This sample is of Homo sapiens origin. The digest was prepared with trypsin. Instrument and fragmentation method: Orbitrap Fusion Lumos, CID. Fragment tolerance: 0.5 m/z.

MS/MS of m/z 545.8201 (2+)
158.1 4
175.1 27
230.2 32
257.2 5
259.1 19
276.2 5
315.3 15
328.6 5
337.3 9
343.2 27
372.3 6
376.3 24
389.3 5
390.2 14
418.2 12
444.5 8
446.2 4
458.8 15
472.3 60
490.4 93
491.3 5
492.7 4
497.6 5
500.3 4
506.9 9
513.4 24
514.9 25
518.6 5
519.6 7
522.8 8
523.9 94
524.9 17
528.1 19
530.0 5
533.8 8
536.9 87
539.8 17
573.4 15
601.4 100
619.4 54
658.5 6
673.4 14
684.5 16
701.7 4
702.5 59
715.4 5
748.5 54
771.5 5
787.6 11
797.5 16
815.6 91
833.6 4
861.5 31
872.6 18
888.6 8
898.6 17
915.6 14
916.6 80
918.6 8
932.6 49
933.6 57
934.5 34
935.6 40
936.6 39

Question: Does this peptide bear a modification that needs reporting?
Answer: Affirmative: a TMT 6/10/11-plex tag on the N-terminus.

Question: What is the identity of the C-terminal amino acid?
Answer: Arginine (R)

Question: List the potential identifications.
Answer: [TMT6plex]-LEETLTR
Estimated confidence: 0.99

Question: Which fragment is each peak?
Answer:
mz,ion
158.1,y1-NH3
175.1,y1
259.1,y2-NH3
276.2,y2
315.3,a1
343.2,b1
372.3,y3-NH3
389.3,y3
444.5,a2
472.3,b2
490.4,y4
491.3,y4 isotope
536.9,prec-H2O++
573.4,a3
601.4,b3
619.4,y5
684.5,b4-H2O
702.5,b4
748.5,y6
787.6,a5
797.5,b5-H2O
815.6,b5
888.6,a6
898.6,b6-H2O
916.6,b6

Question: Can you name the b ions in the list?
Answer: b1, b2, b3, b4, b5 and b6.

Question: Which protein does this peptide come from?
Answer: ATP-dependent RNA helicase DDX50 (DDX50, Q9BQ39), residues 126 to 132.

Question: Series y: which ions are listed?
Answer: y1, y2, y3, y4, y5 and y6.